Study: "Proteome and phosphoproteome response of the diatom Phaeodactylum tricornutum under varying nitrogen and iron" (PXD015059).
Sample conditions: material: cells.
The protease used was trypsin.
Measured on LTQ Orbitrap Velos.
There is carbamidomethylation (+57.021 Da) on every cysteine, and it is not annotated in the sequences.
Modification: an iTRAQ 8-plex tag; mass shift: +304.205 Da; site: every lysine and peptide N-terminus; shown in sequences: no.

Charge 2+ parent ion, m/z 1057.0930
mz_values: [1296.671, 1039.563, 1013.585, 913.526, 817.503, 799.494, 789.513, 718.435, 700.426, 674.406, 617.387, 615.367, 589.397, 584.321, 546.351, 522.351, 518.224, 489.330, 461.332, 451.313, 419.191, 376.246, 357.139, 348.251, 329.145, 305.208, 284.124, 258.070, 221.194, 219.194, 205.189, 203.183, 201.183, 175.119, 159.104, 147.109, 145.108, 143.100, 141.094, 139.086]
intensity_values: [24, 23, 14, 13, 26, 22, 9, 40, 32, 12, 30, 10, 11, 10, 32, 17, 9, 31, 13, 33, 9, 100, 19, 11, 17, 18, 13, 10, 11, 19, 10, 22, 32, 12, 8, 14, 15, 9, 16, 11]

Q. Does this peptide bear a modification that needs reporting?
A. No reportable modification.

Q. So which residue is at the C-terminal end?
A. K, lysine.

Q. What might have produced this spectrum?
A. ALGATVPEGYAQEAK
Est. probability: 0.99
Also possible: none found

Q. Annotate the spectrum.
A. 376.246 (b1) | 718.435 (b5) | 451.313 (y1) | 700.426 (b5-H2O) | 546.351 (b3) | 489.330 (b2) | 617.387 (b4) | 817.503 (b6) | 1296.671 (y9) | 799.494 (b6-H2O) | 305.208 (whole tag) | 522.351 (y2) | 329.145 (int AQE) | 284.124 (int PEG) | 461.332 (a2) | 348.251 (a1) | 589.397 (a4) | 518.224 (int PEGYA) | 789.513 (a6)

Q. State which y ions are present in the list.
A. y1, y2 and y9.